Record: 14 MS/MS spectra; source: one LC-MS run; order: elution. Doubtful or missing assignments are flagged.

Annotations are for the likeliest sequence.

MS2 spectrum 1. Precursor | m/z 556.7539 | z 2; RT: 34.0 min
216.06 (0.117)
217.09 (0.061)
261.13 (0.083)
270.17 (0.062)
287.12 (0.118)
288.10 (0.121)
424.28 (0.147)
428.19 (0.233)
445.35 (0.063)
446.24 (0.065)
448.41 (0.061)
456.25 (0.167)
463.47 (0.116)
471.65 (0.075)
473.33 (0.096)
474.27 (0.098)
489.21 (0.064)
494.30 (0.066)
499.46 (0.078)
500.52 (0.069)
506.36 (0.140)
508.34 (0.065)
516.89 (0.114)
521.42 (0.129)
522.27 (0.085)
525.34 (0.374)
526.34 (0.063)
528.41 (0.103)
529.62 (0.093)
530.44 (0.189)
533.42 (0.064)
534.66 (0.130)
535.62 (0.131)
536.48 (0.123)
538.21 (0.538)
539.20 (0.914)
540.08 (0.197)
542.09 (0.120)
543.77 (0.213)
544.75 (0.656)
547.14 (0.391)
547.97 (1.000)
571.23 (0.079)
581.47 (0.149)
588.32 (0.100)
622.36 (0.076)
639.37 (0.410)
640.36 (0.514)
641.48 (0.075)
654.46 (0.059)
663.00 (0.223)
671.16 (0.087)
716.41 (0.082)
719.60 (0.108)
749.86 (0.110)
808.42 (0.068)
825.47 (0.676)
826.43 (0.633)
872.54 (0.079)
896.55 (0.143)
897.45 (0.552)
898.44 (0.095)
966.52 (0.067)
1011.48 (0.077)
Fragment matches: 261.13 is y2, 424.28 is y3, 525.34 is y4, 639.37 is y5, 825.47 is y6, 896.55 is y7, 1011.48 is y8, 506.36 is y8^2, 288.10 is b3, 474.27 is b4, 588.32 is b5, 966.52 is b8, 508.34 is y4-NH3, 622.36 is y5-NH3, 808.42 is y6-NH3, 270.17 is b3-H2O, 456.25 is b4-H2O, 571.23 is b5-NH3, 446.24 is a4, 547.97 is precursor-H2O^2, 526.34 is y4 13C
Interpretation: TN(deam)AWNTYNK (weak); else TNAWN(deam)TYNK (weak)

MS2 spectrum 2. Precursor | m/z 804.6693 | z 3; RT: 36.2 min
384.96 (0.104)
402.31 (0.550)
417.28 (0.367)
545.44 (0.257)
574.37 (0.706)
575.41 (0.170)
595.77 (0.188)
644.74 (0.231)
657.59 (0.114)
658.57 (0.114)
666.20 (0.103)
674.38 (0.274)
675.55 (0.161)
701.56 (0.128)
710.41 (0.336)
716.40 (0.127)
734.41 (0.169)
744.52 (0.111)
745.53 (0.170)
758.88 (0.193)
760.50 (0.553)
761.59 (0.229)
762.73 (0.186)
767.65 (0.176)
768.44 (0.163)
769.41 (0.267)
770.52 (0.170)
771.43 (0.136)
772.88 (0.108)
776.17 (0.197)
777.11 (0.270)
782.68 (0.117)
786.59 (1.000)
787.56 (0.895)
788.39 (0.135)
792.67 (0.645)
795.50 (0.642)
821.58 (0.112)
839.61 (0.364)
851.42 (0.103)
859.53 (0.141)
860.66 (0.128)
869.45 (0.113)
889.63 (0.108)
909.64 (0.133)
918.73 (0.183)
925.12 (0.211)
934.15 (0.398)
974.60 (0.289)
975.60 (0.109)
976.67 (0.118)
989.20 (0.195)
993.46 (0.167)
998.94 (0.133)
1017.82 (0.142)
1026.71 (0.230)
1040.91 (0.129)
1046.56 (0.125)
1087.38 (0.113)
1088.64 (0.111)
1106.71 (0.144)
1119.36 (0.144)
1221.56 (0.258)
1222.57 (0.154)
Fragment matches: 417.28 is y4, 674.38 is y6, 859.53 is y8, 974.60 is y9, 595.77 is y11^2, 767.65 is y14^2, 839.61 is y16^2, 918.73 is y18^2, 734.41 is b7, 993.46 is b10, 1221.56 is b12, 777.11 is b15^2, 869.45 is b17^2, 934.15 is b18^2, 1026.71 is b20^2, 975.60 is y9 13C, 1222.57 is b12 13C
Interpretation: ALEDM(ox)GTSGDLDSEDGQEQGGQR with an M+1 precursor (very strong)
Mods: oxidation on M5; Molecular formula: C92H147N29O45S

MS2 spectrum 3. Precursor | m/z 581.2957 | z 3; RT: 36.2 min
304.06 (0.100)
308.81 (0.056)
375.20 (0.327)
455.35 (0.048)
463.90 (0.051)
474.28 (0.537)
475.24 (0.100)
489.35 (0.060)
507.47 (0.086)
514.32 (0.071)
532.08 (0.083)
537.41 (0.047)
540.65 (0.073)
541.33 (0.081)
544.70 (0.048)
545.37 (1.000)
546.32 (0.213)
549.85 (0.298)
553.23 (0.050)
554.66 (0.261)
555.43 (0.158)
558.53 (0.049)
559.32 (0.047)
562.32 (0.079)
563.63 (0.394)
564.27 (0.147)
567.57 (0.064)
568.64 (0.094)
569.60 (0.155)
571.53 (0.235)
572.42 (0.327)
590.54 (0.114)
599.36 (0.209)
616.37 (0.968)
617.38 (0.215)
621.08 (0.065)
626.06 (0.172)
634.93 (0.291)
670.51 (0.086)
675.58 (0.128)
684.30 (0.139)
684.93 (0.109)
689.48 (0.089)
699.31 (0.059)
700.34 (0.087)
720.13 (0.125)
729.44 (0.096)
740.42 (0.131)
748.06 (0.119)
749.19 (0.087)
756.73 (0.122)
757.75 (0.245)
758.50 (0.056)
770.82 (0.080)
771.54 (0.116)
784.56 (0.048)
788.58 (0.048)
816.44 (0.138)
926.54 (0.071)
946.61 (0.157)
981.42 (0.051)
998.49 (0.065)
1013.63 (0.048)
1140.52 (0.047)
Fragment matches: 304.06 is y2, 375.20 is y3, 474.28 is y4, 545.37 is y5, 616.37 is y6, 308.81 is y6^2, 729.44 is y7, 816.44 is y8, 700.34 is y14^2, 757.75 is y15^2, 740.42 is b7, 926.54 is b9, 463.90 is b9^2, 507.47 is b10^2, 563.63 is b11^2, 634.93 is b13^2, 684.30 is b14^2, 720.13 is b15^2, 784.56 is b16^2, 590.54 is b12-H2O^2, 626.06 is b13-H2O^2, 675.58 is b14-H2O^2, 599.36 is b12^2 or y6-NH3, 475.24 is y4 13C, 546.32 is y5 13C, 617.38 is y6 13C
Interpretation: VKN(deam)GPNEGESLAAVAER (strong); else VKNGPN(deam)EGESLAAVAER (very weak)
Mods: deamidation on N3; Molecular formula: C72H120N22O28

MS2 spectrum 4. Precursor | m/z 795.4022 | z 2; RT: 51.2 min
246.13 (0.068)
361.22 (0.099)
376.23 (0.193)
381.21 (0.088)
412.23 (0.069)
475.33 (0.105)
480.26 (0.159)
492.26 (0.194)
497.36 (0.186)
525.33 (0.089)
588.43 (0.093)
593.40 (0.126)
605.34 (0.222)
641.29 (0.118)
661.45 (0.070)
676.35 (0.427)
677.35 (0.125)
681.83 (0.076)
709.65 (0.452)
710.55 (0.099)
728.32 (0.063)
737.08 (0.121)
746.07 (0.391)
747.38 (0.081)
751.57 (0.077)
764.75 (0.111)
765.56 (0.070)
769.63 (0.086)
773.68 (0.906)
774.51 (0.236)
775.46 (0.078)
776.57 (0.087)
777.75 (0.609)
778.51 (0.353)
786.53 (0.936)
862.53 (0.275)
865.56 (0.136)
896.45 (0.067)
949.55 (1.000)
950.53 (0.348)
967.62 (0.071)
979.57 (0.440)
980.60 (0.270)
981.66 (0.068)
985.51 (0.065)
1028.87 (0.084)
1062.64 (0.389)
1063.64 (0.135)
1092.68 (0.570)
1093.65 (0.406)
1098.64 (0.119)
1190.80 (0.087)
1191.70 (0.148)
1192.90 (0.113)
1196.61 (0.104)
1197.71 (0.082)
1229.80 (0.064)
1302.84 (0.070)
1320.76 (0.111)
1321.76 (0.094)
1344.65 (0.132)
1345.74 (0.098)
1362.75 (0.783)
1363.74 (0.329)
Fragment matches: 246.13 is y2, 361.22 is y3, 492.26 is y4, 605.34 is y5, 676.35 is y6, 862.53 is y8, 949.55 is y9, 1062.64 is y10, 1190.80 is y11, 1362.75 is y13, 681.83 is y13^2, 746.07 is y14^2, 641.29 is b6, 728.32 is b7, 985.51 is b10, 1098.64 is b11, 1344.65 is b13, 588.43 is y5-NH3, 737.08 is y14-H2O^2, 896.45 is b9-H2O, 967.62 is b10-H2O, 475.33 is y9^2 or y4-NH3, 786.53 is precursor-H2O^2, 677.35 is y6 13C, 950.53 is y9 13C, 1063.64 is y10 13C, 1363.74 is y13 13C
Interpretation: VQN(deam)GQISSVALMDAR (moderate); else VQNGQ(deam)ISSVALMDAR (very weak)

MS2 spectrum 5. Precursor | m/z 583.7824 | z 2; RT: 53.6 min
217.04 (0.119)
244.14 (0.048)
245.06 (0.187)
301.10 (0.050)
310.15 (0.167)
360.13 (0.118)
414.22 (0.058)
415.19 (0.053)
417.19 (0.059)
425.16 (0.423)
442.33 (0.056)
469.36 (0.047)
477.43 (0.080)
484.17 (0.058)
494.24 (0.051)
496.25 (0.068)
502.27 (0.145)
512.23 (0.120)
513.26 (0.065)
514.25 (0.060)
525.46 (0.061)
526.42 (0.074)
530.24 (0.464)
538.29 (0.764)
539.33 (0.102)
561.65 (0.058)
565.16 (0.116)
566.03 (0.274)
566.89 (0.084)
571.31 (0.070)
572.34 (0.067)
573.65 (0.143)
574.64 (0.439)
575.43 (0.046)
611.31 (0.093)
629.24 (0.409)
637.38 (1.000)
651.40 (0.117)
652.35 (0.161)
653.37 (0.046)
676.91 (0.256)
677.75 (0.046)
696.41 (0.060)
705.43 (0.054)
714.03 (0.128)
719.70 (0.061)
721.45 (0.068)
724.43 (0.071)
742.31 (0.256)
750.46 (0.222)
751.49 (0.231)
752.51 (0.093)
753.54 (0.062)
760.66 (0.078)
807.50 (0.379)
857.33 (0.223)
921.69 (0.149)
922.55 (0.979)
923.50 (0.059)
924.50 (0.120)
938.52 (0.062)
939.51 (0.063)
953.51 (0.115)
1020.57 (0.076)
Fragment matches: 310.15 is y2, 425.16 is y3, 538.29 is y4, 637.38 is y5, 750.46 is y6, 807.50 is y7, 922.55 is y8, 526.42 is y9^2, 245.06 is b2, 360.13 is b3, 417.19 is b4, 530.24 is b5, 629.24 is b6, 742.31 is b7, 857.33 is b8, 1020.57 is b9, 512.23 is b5-H2O, 611.31 is b6-H2O, 724.43 is b7-H2O, 217.04 is a2, 574.64 is precursor-H2O^2, 539.33 is y4 13C, 923.50 is y8 13C
Interpretation: DEN(deam)GLVIDYK (very strong)
Mods: deamidation on N3; Molecular formula: C51H79N11O20

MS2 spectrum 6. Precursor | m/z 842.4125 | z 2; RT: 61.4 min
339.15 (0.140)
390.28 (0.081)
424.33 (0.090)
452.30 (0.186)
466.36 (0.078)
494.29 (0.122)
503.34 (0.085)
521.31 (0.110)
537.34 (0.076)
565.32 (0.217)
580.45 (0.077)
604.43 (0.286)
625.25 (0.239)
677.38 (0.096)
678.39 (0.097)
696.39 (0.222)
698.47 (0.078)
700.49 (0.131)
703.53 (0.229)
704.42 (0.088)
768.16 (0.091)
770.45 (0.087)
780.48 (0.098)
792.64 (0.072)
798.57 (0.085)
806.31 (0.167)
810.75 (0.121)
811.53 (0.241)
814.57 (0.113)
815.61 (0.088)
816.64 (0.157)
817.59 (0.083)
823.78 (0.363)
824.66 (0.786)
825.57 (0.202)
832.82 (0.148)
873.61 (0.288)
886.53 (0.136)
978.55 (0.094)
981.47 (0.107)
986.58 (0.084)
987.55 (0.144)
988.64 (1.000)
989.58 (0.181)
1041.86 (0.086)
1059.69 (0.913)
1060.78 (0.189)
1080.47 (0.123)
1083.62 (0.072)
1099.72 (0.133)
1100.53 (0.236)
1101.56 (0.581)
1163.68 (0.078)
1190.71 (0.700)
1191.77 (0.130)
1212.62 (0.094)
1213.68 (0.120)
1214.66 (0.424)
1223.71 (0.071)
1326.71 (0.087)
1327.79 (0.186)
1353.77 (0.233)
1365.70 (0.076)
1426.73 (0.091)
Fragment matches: 390.28 is y4, 503.34 is y5, 604.43 is y6, 703.53 is y7, 816.64 is y8, 873.61 is y9, 988.64 is y10, 1059.69 is y11, 1190.71 is y12, 1353.77 is y13, 677.38 is y13^2, 494.29 is b5, 625.25 is b6, 696.39 is b7, 811.53 is b8, 981.47 is b10, 1080.47 is b11, 1365.70 is b14, 798.57 is y8-H2O, 678.39 is b7-H2O, 1163.68 is b12-H2O, 466.36 is a5, 704.42 is y7 13C, 817.59 is y8 13C, 989.58 is y10 13C, 1060.78 is y11 13C, 1191.77 is y12 13C
Interpretation: MGAAYMAN(deam)GLVTLAGSR (very strong)
Mods: deamidation on N8; Molecular formula: C71H118N20O23S2

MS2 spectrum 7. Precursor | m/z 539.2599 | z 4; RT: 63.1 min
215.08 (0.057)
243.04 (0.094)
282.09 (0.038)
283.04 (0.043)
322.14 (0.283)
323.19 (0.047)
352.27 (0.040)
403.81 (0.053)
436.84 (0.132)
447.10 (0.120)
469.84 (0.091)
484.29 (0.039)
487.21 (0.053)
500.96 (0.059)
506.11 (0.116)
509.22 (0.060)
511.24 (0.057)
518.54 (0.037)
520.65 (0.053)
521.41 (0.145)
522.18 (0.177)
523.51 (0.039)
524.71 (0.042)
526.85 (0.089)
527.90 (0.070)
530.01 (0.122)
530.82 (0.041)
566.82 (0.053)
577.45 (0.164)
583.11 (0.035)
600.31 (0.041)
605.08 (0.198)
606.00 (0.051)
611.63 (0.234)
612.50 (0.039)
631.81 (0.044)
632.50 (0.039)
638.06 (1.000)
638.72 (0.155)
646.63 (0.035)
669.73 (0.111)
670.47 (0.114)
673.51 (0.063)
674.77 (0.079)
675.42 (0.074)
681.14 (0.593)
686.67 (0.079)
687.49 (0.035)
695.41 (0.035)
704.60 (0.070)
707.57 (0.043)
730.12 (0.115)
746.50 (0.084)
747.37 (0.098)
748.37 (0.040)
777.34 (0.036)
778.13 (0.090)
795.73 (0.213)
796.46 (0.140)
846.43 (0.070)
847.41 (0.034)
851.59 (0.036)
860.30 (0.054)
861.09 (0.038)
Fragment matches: 322.14 is y2, 600.31 is y4, 747.37 is y5, 846.43 is y6, 577.45 is y9^2, 638.06 is y16^3, 681.14 is y17^3, 243.04 is b2, 778.13 is b14^2, 215.08 is a2, 605.08 is b11^2 or y15^3, 748.37 is y5 13C, 847.41 is y6 13C
Interpretation: IEVN(deam)GDKEDAHVVFYDFR (moderate)

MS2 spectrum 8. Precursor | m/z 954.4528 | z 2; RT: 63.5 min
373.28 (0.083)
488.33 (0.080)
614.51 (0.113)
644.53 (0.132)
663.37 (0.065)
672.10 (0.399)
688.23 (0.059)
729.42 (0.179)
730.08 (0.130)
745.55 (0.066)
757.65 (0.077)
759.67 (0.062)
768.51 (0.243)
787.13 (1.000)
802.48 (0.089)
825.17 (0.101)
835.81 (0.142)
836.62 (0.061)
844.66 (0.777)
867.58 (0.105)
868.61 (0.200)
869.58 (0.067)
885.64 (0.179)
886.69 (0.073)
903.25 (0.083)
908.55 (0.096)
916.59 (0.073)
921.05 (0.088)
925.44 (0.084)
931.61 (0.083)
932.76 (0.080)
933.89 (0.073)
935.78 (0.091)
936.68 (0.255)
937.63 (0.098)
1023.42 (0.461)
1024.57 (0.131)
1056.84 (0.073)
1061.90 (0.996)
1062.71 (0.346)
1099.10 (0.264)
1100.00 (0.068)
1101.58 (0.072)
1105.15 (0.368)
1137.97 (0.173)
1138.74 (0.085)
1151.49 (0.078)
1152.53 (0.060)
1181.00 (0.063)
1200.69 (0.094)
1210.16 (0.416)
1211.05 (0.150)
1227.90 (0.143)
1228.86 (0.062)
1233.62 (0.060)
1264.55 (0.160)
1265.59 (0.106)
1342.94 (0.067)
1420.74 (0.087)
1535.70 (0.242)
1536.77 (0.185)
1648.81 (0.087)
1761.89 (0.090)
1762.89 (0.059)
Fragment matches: 373.28 is y3, 488.33 is y4, 644.53 is y6, 757.65 is y7, 885.64 is y8, 1227.90 is y11, 614.51 is y11^2, 1342.94 is y12, 672.10 is y12^2, 729.42 is y13^2, 787.13 is y14^2, 844.66 is y15^2, 908.55 is b8, 1023.42 is b9, 1151.49 is b10, 1264.55 is b11, 1420.74 is b13, 1535.70 is b14, 768.51 is b14^2, 1648.81 is b15, 825.17 is b15^2, 1761.89 is b16, 867.58 is y8-H2O, 868.61 is y8-NH3, 869.58 is y8-NH3 13C, 886.69 is y8 13C, 1024.57 is b9 13C, 1152.53 is b10 13C, 1228.86 is y11 13C, 1265.59 is b11 13C, 1536.77 is b14 13C, 1762.89 is b16 13C
Interpretation: YGN(deam)DDDRADQIGVDLLK (very strong)
Mods: deamidation on N3; Molecular formula: C80H126N22O32

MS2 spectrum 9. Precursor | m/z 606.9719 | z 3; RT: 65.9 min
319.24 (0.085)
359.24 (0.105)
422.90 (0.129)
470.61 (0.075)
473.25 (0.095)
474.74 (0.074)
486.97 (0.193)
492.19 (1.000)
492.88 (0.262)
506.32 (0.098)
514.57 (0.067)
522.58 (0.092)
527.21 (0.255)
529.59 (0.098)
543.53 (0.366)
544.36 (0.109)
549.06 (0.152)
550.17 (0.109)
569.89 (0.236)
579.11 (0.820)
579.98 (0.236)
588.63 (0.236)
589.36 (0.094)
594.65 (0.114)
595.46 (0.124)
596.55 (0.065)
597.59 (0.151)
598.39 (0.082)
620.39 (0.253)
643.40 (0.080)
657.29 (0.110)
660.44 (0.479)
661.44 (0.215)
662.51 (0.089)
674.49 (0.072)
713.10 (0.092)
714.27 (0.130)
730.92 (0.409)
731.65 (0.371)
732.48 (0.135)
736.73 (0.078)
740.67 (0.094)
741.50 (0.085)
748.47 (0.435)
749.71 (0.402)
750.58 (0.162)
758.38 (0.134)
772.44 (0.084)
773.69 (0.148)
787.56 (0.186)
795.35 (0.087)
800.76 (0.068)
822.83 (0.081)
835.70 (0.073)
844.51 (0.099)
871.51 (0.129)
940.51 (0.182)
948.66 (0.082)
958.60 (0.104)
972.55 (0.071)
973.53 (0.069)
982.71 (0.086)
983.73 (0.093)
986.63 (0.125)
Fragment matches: 359.24 is y3, 506.32 is y4, 620.39 is y5, 748.47 is y6, 948.66 is y8, 474.74 is y8^2, 643.40 is b6, 758.38 is b7, 871.51 is b8, 958.60 is b9, 657.29 is b12^2, 730.92 is b13^2, 787.56 is b14^2, 844.51 is y7-NH3, 470.61 is b9-H2O^2
Interpretation: VNN(deam)GQEDISIQNFIAR (moderate); else VN(deam)NGQEDISIQNFIAR (very weak); else VNNGQ(deam)EDISIQNFIAR (very weak)

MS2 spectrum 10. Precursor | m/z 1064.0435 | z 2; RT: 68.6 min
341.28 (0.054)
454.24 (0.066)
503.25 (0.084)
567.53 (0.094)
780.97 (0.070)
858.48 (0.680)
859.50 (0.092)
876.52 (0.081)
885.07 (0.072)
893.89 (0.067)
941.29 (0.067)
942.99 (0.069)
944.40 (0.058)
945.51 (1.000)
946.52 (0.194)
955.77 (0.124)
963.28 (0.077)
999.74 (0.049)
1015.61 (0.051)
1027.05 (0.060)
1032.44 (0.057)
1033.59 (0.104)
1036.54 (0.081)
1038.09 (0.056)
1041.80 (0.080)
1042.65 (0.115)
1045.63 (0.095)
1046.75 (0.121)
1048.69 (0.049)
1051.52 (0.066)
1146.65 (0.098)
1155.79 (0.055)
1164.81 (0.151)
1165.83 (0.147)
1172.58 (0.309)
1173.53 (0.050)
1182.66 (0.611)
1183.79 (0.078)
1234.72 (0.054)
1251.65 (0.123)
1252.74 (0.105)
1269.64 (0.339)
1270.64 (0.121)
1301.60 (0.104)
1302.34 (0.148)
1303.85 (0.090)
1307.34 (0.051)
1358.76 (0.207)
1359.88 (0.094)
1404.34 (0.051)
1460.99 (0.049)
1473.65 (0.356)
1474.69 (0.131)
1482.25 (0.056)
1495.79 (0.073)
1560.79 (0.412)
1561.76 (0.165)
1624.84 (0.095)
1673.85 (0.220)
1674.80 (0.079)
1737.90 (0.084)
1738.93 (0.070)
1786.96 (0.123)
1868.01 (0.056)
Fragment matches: 503.25 is y4, 858.48 is y7, 945.51 is y8, 1172.58 is y10, 1301.60 is y11, 1358.76 is y12, 1473.65 is y13, 1560.79 is y14, 780.97 is y14^2, 1673.85 is y15, 1786.96 is y16, 893.89 is y16^2, 341.28 is b3, 454.24 is b4, 567.53 is b5, 1182.66 is b11, 1269.64 is b12, 1495.79 is b14, 1624.84 is b15, 1737.90 is b16, 885.07 is y16-H2O^2, 1051.52 is b10-H2O, 1164.81 is b11-H2O, 1251.65 is b12-H2O, 859.50 is y7 13C, 946.52 is y8 13C, 1173.53 is y10 13C, 1183.79 is b11 13C, 1270.64 is b12 13C, 1359.88 is y12 13C, 1474.69 is y13 13C, 1561.76 is y14 13C, 1674.80 is y15 13C, 1738.93 is b16 13C
Interpretation: NLIILSN(deam)GENISPEEIENK (very strong)
Mods: deamidation on N7; Molecular formula: C91H151N23O35

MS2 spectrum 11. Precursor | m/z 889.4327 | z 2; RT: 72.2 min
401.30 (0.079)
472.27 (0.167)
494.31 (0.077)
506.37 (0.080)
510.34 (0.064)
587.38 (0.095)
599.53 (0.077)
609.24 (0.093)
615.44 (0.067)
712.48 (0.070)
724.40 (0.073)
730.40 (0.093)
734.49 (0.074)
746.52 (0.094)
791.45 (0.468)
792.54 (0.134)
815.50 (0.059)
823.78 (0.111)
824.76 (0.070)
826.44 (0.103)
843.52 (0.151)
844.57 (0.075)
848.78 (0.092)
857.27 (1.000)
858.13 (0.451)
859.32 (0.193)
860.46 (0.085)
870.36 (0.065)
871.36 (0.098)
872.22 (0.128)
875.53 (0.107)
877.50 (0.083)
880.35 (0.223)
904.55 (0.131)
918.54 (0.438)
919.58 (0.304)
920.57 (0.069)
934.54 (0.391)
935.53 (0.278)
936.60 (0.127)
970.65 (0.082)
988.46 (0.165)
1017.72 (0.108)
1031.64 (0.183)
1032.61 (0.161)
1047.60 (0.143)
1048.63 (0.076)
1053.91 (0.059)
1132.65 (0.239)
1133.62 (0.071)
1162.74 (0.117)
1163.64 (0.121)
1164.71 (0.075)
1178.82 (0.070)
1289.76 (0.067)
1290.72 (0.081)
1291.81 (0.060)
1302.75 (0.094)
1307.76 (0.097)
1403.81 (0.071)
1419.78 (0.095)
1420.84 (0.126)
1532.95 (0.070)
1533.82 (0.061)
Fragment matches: 494.31 is y4, 609.24 is y5, 918.54 is y8, 1031.64 is y9, 1162.74 is y10, 1290.72 is y11, 1419.78 is y12, 1532.95 is y13, 815.50 is y14^2, 615.44 is b5, 746.52 is b6, 587.38 is a5, 880.35 is precursor-H2O^2, 919.58 is y8 13C, 1291.81 is y11 13C, 1533.82 is y13 13C
Interpretation: M(ox)PIEQMLPIVDTMDK with an M+1 precursor (weak); else MPIEQMLPIVDTM(ox)DK with an M+1 precursor (very weak)

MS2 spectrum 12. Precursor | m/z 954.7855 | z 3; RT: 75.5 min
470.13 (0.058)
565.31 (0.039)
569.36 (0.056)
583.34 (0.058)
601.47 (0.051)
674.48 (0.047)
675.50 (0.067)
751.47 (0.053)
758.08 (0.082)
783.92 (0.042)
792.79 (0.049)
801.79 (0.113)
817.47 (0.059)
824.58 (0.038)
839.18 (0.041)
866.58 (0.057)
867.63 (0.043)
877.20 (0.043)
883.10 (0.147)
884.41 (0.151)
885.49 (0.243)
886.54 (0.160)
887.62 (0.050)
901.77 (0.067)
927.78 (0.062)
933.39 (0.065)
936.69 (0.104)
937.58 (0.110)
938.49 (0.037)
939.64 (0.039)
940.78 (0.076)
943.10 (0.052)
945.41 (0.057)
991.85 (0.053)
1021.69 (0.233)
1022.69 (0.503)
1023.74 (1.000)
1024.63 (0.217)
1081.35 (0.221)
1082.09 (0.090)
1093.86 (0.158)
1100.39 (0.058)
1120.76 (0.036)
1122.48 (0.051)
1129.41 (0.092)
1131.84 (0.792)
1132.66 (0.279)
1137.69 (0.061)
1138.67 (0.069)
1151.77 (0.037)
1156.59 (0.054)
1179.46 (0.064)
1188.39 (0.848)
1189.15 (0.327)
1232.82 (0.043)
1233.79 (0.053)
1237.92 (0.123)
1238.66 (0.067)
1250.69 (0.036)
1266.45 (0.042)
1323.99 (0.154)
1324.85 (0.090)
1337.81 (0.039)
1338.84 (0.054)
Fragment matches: 565.31 is y5, 751.47 is y7, 866.58 is y8, 937.58 is y9, 758.08 is y14^2, 801.79 is y15^2, 1023.74 is y19^2, 1081.35 is y20^2, 1131.84 is y21^2, 1188.39 is y22^2, 1237.92 is y23^2, 1323.99 is y25^2, 883.10 is y25^3, 817.47 is b8, 470.13 is b5-H2O, 583.34 is b6-H2O, 938.49 is y9 13C
Interpretation: SEN(deam)GVITDPFSLSPEHTLADADSLM(ox)AK (weak)

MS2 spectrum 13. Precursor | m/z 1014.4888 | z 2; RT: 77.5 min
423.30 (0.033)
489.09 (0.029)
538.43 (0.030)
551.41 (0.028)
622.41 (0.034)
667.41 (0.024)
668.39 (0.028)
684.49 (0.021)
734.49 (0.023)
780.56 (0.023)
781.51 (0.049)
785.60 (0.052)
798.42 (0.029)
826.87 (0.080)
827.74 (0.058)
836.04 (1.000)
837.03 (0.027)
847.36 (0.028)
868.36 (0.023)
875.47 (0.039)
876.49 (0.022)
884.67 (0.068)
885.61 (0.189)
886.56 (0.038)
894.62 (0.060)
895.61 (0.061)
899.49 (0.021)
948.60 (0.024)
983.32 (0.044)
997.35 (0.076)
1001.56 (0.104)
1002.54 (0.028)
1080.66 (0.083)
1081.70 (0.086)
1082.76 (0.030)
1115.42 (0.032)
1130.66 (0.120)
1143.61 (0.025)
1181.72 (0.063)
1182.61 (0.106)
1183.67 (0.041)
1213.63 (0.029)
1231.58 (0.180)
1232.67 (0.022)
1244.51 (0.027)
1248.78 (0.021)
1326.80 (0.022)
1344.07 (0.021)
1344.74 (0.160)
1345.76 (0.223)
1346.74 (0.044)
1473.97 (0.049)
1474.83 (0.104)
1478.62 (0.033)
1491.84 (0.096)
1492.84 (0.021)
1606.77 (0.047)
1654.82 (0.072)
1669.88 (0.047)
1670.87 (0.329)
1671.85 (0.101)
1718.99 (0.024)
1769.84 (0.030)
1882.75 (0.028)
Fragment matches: 423.30 is y3, 538.43 is y4, 667.41 is y5, 780.56 is y6, 895.61 is y7, 1081.70 is y8, 1182.61 is y9, 1345.76 is y10, 1474.83 is y11, 1670.87 is y13, 836.04 is y13^2, 885.61 is y14^2, 1248.78 is b10, 1718.99 is b14, 1231.58 is b10-NH3, 1344.74 is b11-NH3, 1082.76 is y8 13C, 1183.67 is y9 13C, 1232.67 is b10-NH3 13C, 1346.74 is y10 13C, 1671.85 is y13 13C
Interpretation: EEVPVEYTWN(deam)LEDLYK (strong)
Mods: deamidation on N10; Molecular formula: C94H134N18O32

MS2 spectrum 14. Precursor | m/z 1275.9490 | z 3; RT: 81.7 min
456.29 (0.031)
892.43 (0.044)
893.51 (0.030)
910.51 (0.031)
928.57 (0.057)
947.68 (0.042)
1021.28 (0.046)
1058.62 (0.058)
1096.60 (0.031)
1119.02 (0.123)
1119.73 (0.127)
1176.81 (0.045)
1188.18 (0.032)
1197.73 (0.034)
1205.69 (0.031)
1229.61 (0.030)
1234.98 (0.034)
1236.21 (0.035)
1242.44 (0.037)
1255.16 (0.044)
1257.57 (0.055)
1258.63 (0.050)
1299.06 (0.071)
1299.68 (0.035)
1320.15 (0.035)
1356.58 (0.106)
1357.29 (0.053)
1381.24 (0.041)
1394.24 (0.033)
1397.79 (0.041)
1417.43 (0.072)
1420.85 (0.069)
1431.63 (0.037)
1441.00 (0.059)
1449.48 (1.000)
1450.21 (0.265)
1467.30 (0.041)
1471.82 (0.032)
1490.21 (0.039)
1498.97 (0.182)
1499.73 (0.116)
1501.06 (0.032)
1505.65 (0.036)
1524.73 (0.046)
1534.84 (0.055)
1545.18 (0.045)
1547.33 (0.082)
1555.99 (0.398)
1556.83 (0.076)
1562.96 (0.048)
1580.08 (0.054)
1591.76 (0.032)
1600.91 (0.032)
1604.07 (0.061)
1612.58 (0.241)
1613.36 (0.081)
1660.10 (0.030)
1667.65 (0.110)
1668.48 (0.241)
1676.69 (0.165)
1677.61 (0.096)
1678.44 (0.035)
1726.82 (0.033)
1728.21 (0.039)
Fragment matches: 1058.62 is y9, 1397.79 is y12, 1021.28 is y17^2, 1119.02 is y19^2, 1176.81 is y20^2, 1356.58 is y23^2, 1420.85 is y24^2, 1449.48 is y25^2, 1498.97 is y26^2, 1555.99 is y27^2, 1612.58 is y28^2, 1676.69 is y29^2, 928.57 is b9, 1229.61 is b12, 456.29 is b5-H2O, 910.51 is b9-H2O, 1096.60 is b11-H2O, 1667.65 is b16-H2O or y29-H2O^2
Interpretation: DGTTVQLNVGEDEDDPVFFFSDLLIHLAAEQM(ox)DK with an M+1 precursor (weak); else DGTTVQLNVGEDEDDPVFFFSDLLIHLAAEQ(deam)M(ox)DK (very weak)

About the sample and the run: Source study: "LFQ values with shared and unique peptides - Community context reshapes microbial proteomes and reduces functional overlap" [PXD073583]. Sample details: medium: YCFA medium. Protease: trypsin. Fragmentation was done with CID. Fragment tolerance: 0.5 m/z.